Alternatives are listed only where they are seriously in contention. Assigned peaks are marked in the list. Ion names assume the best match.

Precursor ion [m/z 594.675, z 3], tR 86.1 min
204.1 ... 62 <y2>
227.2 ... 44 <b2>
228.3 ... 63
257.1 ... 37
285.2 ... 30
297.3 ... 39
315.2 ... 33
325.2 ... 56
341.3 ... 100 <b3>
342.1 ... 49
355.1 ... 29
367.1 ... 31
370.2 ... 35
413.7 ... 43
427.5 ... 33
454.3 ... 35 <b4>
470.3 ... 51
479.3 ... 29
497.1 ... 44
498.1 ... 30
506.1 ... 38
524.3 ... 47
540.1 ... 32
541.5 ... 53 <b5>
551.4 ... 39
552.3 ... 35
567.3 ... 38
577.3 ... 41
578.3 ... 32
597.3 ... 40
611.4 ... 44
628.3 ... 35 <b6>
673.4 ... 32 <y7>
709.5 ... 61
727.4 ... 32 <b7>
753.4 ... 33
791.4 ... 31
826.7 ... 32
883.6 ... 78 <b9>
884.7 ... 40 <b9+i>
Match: IINISSVVGLIGNIGQAN (prob. 99%)
Mods: none | Calculated monoisotopic mass: 1781.0047 Da | Backbone bonds with an ion: 9 of 17 | Neutral mass: 1781.003 Da | Peptide ends: one end was not made by the enzyme | Residues the ladder does not order: V8-G9, G12-Q16, A17-N18

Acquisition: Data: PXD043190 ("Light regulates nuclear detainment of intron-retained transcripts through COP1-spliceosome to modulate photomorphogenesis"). Taxon: Arabidopsis thaliana. Experimental condition: genotype: DCS4 overexpression (Flag tag); treatment: immunoprecipitation bait DCS4 (Flag tag). Digestion protease: trypsin. MS2 spectra: HCD, acquired on Orbitrap Fusion. Low-resolution MS/MS; allow 0.5 m/z on fragment masses.